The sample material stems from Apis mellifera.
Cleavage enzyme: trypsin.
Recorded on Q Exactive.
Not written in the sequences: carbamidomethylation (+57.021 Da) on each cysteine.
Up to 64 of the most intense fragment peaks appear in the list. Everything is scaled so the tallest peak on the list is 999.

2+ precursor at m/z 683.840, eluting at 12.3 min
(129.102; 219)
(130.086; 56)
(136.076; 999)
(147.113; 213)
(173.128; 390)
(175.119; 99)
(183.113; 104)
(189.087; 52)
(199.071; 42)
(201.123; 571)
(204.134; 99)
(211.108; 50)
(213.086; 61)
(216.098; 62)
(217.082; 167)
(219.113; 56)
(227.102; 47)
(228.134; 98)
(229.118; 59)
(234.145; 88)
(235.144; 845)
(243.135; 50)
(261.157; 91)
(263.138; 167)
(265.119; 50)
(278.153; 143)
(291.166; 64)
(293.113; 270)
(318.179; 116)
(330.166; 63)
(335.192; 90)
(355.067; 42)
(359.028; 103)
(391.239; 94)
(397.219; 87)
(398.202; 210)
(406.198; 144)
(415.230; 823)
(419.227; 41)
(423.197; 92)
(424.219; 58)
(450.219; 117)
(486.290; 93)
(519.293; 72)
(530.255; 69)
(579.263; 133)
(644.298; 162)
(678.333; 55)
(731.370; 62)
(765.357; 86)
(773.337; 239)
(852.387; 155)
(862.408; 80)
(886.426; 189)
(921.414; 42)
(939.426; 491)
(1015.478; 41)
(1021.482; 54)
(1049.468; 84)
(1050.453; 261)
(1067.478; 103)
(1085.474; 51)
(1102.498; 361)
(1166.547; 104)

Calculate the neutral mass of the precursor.
1365.665 Da [(m/z − 1.00728) × 2].

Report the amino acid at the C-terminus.
Residue: lysine (K).

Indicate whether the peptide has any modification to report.
No, nothing to report.

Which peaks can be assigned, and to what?
147.113: y1 | 234.145: y2 | 335.192: y3 | 450.219: y4 | 579.263: y5 | 678.333: y6 | 765.357: y7 | 852.387: y8 | 939.426: y9 | 1067.478: y10 | 1166.547: y11 | 201.123: b2 | 129.102: y1-H2O | 130.086: y1-NH3 | 921.414: y9-H2O | 1049.468: y10-H2O | 1050.453: y10-NH3 | 183.113: b2-H2O | 173.128: a2

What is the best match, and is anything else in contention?
SLVQSSSVEDTSK
Probability: 99%
Looks chimeric with: YVSEIENDPNGK, 2+, precursor 682.82. Ions: 204.134: y2 | 263.138: b2 | 318.179: y3 | 415.230: y4 | 530.255: y5 | 644.298: y6 | 773.337: y7 | 886.426: y8 | 1102.498: y10